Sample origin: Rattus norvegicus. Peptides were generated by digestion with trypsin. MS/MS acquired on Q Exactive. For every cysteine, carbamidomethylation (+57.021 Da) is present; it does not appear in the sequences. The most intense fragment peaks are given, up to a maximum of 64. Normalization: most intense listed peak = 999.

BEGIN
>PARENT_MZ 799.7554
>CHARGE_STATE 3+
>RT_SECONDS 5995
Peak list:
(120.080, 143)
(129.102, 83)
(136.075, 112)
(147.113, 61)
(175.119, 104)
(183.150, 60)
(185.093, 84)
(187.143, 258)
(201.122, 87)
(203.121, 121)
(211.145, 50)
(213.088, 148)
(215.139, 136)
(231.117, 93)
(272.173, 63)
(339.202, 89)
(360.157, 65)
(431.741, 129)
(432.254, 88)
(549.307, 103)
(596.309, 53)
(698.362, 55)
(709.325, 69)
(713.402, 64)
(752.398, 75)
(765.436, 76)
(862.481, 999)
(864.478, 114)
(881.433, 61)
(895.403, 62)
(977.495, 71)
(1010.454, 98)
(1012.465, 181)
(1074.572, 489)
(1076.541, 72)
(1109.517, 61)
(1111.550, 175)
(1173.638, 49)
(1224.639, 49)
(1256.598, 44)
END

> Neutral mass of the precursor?
Neutral mass: 2396.244 Da; formula: (m/z − 1.00728) × 3.

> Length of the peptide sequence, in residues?
23 residues in total.

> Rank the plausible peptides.
MVEPIQGEAGVIVPDPGYLTGVR, 0.99

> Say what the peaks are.
- y8, 862.48
- y10, 1074.57
- internal LT-CO, 187.14
- b10, 1012.47
- b11, 1111.55
- internal PD, 213.09
- internal LT, 215.14
- y8²⁺, 431.74
- a2, 203.12
- Y immonium, 136.08
- y1, 175.12
- b2, 231.12
- internal PIQ, 339.20
- y4, 432.25
- internal PD-CO, 185.09
- y7, 765.44
- y9, 977.50
- b3, 360.16
- y14-NH3²⁺, 713.40
- internal PI-CO, 183.15
- b6, 698.36
- internal PIQGEA, 596.31
- internal PI, 211.15
- y11, 1173.64
- b12, 1224.64

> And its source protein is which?
Ornithine aminotransferase, mitochondrial (Oat, P04182), residues 228 to 250.

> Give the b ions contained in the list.
b2, b3, b6, b10, b11 and b12.

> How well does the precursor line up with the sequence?
Theory gives m/z 799.7543; the error is then +1.4 ppm.